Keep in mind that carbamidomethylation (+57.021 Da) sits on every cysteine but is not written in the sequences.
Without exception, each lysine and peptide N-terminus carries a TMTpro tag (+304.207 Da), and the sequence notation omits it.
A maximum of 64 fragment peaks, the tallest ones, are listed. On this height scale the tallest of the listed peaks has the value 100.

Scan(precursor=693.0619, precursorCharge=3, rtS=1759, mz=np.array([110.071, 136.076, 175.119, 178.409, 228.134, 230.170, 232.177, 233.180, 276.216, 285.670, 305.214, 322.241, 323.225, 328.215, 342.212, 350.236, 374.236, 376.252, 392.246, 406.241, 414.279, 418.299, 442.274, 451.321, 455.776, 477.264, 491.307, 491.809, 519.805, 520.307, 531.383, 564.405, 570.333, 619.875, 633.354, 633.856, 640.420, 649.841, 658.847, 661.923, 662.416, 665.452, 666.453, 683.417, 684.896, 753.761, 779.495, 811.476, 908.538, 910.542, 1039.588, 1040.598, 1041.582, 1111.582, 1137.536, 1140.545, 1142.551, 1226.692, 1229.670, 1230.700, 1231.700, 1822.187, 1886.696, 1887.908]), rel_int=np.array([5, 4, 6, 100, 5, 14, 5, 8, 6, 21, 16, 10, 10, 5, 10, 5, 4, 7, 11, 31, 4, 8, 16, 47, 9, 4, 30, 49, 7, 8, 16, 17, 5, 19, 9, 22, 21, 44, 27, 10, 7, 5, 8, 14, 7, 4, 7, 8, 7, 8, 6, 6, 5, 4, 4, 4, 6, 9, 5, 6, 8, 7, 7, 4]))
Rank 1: HQLQVQMENTLK, probability 0.99
Mods: only the fixed ones
Calculated monoisotopic mass: 2076.1647 Da
Mass error: -0.4 ppm
Share of listed intensity explained: 40%
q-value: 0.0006
Organism: Homo sapiens
Measured neutral mass: 2076.164 Da
Order not shown by the fragments: none
Peak annotations: immonium H at 110.071; b2²⁺ at 285.670; intact tag at 305.214; b3²⁺ at 342.212; b4²⁺ at 406.241; a1 at 414.279; b1 at 442.274; y1 at 451.321; b5²⁺ at 455.776; b6²⁺ at 519.805; b6²⁺ M+1 at 520.307; y2 at 564.405; b2 at 570.333; y8²⁺ at 633.856; b8²⁺ at 649.841; y3 at 665.452; b3 at 683.417; y4 at 779.495; b4 at 811.476; y5 at 908.538; b5 at 910.542; y6 at 1039.588; y6 M+1 at 1040.598

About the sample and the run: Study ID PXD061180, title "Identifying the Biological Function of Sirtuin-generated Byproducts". Source organism: Homo sapiens. Sample conditions: strain: HCT116; material: cell lysate; extract: soluble fraction after 48-58 °C heat gradient; multiplexed treatments: water control, O-acetyl-ADP-ribose, ADP-ribose, nicotinamide, NAD, AMP (1 mM each). The sample was digested using trypsin. Measured on Orbitrap Fusion Lumos (HCD).